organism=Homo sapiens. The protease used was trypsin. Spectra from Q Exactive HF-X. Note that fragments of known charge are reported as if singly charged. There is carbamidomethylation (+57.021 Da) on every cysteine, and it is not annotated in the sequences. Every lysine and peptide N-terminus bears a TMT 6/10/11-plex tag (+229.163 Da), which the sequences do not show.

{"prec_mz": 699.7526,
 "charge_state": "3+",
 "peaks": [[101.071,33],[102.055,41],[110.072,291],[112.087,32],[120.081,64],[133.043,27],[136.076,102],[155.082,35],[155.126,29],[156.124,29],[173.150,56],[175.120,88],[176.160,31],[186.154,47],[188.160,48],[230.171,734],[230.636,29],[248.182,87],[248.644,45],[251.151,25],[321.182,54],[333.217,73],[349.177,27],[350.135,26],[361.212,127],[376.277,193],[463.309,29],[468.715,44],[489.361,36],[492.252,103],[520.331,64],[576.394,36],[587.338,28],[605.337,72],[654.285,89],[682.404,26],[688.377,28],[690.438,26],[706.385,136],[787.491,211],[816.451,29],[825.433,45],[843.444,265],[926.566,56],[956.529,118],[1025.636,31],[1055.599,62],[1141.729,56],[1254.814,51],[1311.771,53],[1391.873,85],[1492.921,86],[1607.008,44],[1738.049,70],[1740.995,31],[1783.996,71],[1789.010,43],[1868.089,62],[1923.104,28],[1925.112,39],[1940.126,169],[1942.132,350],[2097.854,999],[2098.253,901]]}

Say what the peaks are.
cleaved tag = 230.17, imm. H = 110.07, b5 = 843.44, y6 = 787.49, y1 = 376.28, b4 = 706.39, b1 = 361.21, b6 = 956.53, b2 = 492.25, y12 = 1492.92, y11 = 1391.87, a1 = 333.22, b3 = 605.34, y3 = 520.33, b7 = 1055.60, y7-NH3 = 926.57, y9 = 1141.73, y10 = 1254.81, b5-H2O = 825.43, imm. R-NH3 = 112.09, y8-NH3 = 1025.64, y2 = 463.31, b4-H2O = 688.38, y5 = 690.44

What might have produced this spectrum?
{"MMLTHLVVRPGLGSK": 0.99}